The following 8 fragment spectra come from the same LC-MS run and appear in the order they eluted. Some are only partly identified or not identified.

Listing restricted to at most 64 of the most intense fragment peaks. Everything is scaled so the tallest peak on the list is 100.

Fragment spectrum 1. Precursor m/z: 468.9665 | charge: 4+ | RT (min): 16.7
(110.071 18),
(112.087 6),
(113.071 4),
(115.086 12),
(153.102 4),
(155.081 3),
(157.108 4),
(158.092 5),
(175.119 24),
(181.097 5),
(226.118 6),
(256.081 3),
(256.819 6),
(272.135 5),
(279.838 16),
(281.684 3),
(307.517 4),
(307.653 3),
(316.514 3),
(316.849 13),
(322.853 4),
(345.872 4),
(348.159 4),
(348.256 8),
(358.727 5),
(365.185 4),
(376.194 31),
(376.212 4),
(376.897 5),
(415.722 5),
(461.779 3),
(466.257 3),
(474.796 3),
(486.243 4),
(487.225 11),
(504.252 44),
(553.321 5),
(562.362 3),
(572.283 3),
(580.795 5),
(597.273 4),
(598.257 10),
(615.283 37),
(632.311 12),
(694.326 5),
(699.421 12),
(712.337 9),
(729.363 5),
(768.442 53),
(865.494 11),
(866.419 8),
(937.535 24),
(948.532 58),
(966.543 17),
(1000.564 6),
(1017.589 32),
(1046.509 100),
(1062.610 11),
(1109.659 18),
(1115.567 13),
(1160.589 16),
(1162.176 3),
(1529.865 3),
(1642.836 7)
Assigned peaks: 175.12: y1 | 376.19: y3 | 504.25: y4 | 632.31: y5 | 729.36: y6 | 365.19: y6++ | 562.36: b2 | 281.68: b2++ | 699.42: b3 | 866.42: b4 | 157.11: y1-H2O | 158.09: y1-NH3 | 272.14: y2-NH3 | 486.24: y4-H2O | 487.23: y4-NH3 | 615.28: y5-NH3 | 307.65: y5-H2O++ | 712.34: y6-NH3 | 768.44: b4-H3PO4 | 865.49: b5-H3PO4 | 1046.51: b6-H3PO4 | 572.28: b7-H3PO4++ | 226.12: internal PQ | 110.07: imm(H) | 112.09: imm(R-NH3)
Peptide call: (tmtpro)-TRHS(ph)PT(ph)PQQSNR
Estimated confidence: secure
Neutral mass: 1871.837 Da

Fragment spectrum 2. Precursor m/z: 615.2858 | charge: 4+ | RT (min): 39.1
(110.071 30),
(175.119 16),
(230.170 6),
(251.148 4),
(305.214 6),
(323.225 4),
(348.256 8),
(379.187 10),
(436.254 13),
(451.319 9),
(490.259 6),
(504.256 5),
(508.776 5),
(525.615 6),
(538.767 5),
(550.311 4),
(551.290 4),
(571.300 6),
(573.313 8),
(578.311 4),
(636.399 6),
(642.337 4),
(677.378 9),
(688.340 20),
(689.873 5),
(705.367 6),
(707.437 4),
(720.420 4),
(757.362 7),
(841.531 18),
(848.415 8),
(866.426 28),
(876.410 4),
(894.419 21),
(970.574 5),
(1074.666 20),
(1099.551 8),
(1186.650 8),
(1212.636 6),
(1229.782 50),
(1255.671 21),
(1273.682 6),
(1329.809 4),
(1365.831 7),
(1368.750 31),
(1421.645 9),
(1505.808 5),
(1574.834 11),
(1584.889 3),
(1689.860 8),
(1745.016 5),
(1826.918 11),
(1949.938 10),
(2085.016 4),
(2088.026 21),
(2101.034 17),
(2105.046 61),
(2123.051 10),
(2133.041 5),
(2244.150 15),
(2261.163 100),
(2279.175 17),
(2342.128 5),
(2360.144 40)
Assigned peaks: 175.12: y1 | 841.53: y4 | 970.57: y5 | 550.31: y6++ | 1186.65: y7 | 436.25: b1 | 573.31: b2 | 688.34: b3 | 1255.67: y8-H3PO4 | 1368.75: y9-H3PO4 | 1505.81: y10-H3PO4 | 757.36: b4-H3PO4 | 379.19: b4-H3PO4++ | 894.42: b5-H3PO4 | 504.26: b6-H3PO4++ | 110.07: imm(H) | 305.21: intact tag
Peptide call: (tmtpro)-MHDS(ph)HLS(ph)SEEPK(tmtpro)HR
Estimated confidence: probable
Neutral mass: 2457.114 Da

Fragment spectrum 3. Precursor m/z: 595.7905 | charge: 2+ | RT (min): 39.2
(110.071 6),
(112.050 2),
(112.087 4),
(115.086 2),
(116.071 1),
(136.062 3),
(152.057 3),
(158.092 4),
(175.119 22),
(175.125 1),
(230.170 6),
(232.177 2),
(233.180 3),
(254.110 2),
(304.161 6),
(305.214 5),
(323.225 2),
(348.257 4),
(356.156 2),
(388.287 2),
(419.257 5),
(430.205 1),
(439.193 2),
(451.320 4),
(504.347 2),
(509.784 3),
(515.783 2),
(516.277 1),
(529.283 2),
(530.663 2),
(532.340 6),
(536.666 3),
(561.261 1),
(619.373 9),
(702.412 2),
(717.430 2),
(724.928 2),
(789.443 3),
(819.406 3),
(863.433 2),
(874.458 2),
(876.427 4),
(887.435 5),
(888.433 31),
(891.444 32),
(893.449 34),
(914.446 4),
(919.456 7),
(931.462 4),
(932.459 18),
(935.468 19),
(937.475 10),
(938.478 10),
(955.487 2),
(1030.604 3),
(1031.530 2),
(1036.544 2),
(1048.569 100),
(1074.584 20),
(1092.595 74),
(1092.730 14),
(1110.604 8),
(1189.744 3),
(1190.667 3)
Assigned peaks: 175.12: y1 | 304.16: y2 | 419.26: b1 | 532.34: b2 | 619.37: b3 | 158.09: y1-NH3 | 561.26: y5-H3PO4 | 702.41: b4-H2O | 789.44: b5-H3PO4 | 504.35: a2 | 112.09: imm(R-NH3) | 305.21: intact tag
Peptide call: (tmtpro)-NLSTS(ph)ER
Estimated confidence: uncertain
Other possibilities: (tmtpro)-NLST(ph)SER (uncertain)
Same sequence; the site is what is uncertain.
Neutral mass: 1189.566 Da

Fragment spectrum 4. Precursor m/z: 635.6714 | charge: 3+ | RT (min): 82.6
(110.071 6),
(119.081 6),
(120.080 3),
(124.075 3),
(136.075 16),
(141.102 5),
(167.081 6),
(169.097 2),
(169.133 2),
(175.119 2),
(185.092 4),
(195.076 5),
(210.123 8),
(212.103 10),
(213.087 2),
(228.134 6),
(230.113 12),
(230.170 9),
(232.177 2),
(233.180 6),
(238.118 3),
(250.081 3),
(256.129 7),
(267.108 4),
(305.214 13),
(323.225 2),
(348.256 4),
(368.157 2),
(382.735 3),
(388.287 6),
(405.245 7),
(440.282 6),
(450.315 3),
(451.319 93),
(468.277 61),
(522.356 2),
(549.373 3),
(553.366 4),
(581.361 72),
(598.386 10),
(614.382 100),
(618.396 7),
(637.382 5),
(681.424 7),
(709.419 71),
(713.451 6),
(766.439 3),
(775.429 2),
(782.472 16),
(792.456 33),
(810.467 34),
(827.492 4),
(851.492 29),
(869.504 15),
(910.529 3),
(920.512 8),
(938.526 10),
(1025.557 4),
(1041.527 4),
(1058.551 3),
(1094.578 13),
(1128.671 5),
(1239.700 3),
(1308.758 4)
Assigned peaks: 451.32: y1 | 614.38: y2 | 713.45: y3 | 468.28: b1 | 581.36: b2 | 709.42: b3 | 810.47: b4 | 938.53: b5 | 1025.56: b6 | 782.47: y4-H3PO4 | 869.50: y5-H3PO4 | 792.46: b4-H2O | 920.51: b5-H2O | 1094.58: b7-H3PO4 | 440.28: a1 | 553.37: a2 | 681.42: a3 | 910.53: a5 | 212.10: internal QT-H2O | 230.11: internal QT | 136.08: imm(Y) | 305.21: intact tag
Peptide call: (tmtpro)-YLQTQSS(ph)VYK(tmtpro)
Estimated confidence: secure
From protein: Substance-P receptor (Tacr1, P14600); Neutral mass: 1903.992 Da

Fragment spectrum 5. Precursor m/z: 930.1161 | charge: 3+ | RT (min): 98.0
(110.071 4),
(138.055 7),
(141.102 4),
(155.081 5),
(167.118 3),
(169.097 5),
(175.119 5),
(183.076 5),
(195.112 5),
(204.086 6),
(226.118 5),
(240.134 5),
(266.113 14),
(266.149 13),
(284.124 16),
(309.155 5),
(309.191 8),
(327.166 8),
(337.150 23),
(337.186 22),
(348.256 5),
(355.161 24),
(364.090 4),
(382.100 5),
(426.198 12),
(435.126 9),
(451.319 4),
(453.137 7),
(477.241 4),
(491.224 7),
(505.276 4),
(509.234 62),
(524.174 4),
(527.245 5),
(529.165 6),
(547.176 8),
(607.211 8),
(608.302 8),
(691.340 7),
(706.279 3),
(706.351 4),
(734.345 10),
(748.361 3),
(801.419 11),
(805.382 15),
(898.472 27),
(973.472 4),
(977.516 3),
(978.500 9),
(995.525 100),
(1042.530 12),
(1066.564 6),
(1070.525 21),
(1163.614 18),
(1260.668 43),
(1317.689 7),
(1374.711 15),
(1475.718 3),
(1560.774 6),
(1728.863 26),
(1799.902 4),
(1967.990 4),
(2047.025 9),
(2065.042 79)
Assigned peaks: 175.12: y1 | 477.24: y4 | 801.42: y7 | 898.47: y8 | 995.53: y9 | 1066.56: y10 | 1163.61: y11 | 1260.67: y12 | 1317.69: y13 | 1374.71: y14 | 1560.77: y16 | 1728.86: y18 | 1799.90: y19 | 1967.99: y21 | 2065.04: y22 | 382.10: b3 | 453.14: b4 | 524.17: b5 | 977.52: y9-H2O | 978.50: y9-NH3 | 2047.03: y22-H2O | 183.08: b2-H3PO4 | 284.12: b3-H3PO4 | 364.09: b3-H2O | 355.16: b4-H3PO4 | 435.13: b4-H2O | 426.20: b5-H3PO4 | 527.25: b6-H3PO4 | 607.21: b6-H2O | 706.28: b7-H2O | 141.10: internal PA-CO | 155.08: internal GP | 167.12: internal PP-CO | 169.10: internal PA | 195.11: internal PP | 226.12: internal PAG | 240.13: internal PAA | 266.15: internal PPA | 309.16: internal PPN | 337.19: internal PPAA | 505.28: internal PPAAPA
Peptide call: (ac)-S(ph)ATAATVPPAAPAGEGGPPAPPPNLTSNR
Estimated confidence: probable
Other possibilities: (ac)-SAT(ph)AATVPPAAPAGEGGPPAPPPNLTSNR (outside chance)
Same sequence; the site is what is uncertain.
From protein: Vesicle-associated membrane protein 2 (Vamp2, P63045); Neutral mass: 2787.326 Da

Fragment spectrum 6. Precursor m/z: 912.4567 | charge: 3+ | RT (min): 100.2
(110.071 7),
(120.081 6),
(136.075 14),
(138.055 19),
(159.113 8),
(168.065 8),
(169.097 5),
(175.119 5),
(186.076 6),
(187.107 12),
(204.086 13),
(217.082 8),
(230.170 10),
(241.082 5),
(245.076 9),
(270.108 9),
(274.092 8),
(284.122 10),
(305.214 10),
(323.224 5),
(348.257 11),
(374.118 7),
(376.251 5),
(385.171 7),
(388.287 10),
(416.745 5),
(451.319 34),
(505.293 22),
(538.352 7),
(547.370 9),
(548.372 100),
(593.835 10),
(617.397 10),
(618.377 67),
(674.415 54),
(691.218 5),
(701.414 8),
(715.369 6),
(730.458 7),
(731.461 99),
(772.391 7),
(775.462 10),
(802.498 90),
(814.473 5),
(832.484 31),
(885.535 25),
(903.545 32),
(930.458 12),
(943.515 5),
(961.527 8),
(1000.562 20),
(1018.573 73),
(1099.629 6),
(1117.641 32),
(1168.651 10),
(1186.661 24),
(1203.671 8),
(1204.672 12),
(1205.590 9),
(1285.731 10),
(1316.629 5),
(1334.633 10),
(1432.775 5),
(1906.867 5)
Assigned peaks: 451.32: y1 | 548.37: y2 | 715.37: y3 | 772.39: y4 | 930.46: y6 | 376.25: b1 | 505.29: b2 | 618.38: b3 | 731.46: b4 | 802.50: b5 | 903.55: b6 | 1018.57: b7 | 1117.64: b8 | 1204.67: b9 | 1432.78: b11 | 617.40: y3-H3PO4 | 674.42: y4-H3PO4 | 775.46: y5-H3PO4 | 832.48: y6-H3PO4 | 416.75: y6-H3PO4++ | 961.53: y7-H3PO4 | 1205.59: y9-H3PO4 | 1334.63: y10-H3PO4 | 885.54: b6-H2O | 1000.56: b7-H2O | 1099.63: b8-H2O | 1186.66: b9-H2O | 1285.73: b10-H2O | 348.26: a1 | 159.11: internal VS-CO | 169.10: internal VS-H2O | 187.11: internal VS | 217.08: internal TD | 245.08: internal ED | 374.12: internal EDE | 305.21: intact tag
Peptide call: (tmtpro)-AEILATDVSVEDEEGTGS(ph)PK(tmtpro)
Estimated confidence: secure
From protein: A-kinase anchor protein 6 (Akap6, Q9WVC7); Neutral mass: 2734.348 Da

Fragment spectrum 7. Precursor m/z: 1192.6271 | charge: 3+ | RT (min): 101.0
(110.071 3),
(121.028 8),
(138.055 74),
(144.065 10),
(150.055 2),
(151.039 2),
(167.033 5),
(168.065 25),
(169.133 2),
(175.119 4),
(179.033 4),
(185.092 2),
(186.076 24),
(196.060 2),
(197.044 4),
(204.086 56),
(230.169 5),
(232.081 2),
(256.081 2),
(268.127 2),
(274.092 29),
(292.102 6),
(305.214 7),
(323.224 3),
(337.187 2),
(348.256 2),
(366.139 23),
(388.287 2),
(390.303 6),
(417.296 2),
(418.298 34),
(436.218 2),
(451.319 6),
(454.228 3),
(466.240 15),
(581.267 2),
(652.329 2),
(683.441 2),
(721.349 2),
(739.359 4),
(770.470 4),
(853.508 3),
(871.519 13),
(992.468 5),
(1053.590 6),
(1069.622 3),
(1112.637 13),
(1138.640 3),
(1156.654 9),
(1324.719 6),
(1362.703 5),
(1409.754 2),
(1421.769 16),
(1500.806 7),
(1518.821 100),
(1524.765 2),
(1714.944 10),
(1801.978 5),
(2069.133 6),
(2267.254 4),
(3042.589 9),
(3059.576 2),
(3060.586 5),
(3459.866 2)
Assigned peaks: 175.12: y1 | 466.24: y4 | 581.27: y5 | 1112.64: y7 | 1324.72: y9 | 1421.77: y10 | 1518.82: y11 | 1714.94: y13 | 1801.98: y14 | 2069.13: y17 | 418.30: b1 | 683.44: b4 | 770.47: b5 | 871.52: b6 | 1069.62: b8 | 1156.65: b9 | 1500.81: y11-H2O | 3060.59: y28-H3PO4 | 853.51: b6-H2O | 1138.64: b9-H2O | 1409.75: b12-H3PO4 | 390.30: a1 | 185.09: internal SP | 454.23: internal PPAST | 305.21: intact tag
Peptide call: (tmtpro)-LPPASTPTSPSS(ph)PGLSPVPPPDK(tmtpro)VDGFSR
Estimated confidence: favoured
Other possibilities: (tmtpro)-LPPASTPTSPS(ph)SPGLSPVPPPDK(tmtpro)VDGFSR (outside chance)
Same sequence; the site is what is uncertain.
From protein: Serine/threonine-protein phosphatase 2A 56 kDa regulatory subunit beta isoform (Ppp2r5b, Q80W83); Neutral mass: 3574.859 Da

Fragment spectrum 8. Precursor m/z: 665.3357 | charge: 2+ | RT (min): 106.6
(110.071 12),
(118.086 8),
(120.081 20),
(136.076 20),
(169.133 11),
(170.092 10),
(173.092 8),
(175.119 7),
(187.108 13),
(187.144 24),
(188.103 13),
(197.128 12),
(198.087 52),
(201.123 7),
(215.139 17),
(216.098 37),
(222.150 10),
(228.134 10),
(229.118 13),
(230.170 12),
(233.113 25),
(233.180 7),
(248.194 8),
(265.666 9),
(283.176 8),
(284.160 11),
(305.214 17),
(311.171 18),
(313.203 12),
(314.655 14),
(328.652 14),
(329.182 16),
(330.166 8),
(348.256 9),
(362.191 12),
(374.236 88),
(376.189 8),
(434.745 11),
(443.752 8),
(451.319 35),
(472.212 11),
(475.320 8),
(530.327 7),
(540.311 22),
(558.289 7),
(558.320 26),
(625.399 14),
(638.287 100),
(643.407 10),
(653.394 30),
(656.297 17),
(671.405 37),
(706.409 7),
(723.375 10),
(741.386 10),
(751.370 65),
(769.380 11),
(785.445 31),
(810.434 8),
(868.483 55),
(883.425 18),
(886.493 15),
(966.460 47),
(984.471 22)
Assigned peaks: 118.09: y1 | 233.11: y2 | 472.21: b1 | 656.30: b3 | 769.38: b4 | 883.43: b5 | 984.47: b6 | 558.32: b3-H3PO4 | 638.29: b3-H2O | 671.41: b4-H3PO4 | 751.37: b4-H2O | 785.45: b5-H3PO4 | 886.49: b6-H3PO4 | 966.46: b6-H2O | 741.39: a4 | 311.17: internal INT-H2O | 329.18: internal INT | 330.17: internal TID | 305.21: intact tag
Peptide call: (tmtpro)-S(ph)PSINTIDV
Estimated confidence: secure
From protein: Fibronectin type III domain containing 4 (Fndc4, A0A8I6A7Z7); Neutral mass: 1328.657 Da

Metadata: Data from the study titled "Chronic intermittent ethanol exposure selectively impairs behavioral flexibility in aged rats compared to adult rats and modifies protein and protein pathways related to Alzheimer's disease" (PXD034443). Species: Rattus norvegicus. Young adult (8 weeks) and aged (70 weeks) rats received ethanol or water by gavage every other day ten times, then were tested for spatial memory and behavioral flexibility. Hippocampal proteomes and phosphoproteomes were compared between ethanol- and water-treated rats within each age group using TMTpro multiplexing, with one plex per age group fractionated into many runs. Hippocampus homogenized in 8 M urea/HEPES by sonication, reduced with TCEP, alkylated with iodoacetamide, trypsin digested; TMTpro labelled, fractionated, phosphopeptides enriched for phospho runs; analysed on Q Exactive HF. Sample conditions: material: hippocampus; time: aged (70 weeks old at start); extract: phosphopeptide enrichment; tmt mix: ethanol gavage and water gavage rats; fraction: 4. enzyme=trypsin. Measurements were performed with Q Exactive HF as the instrument.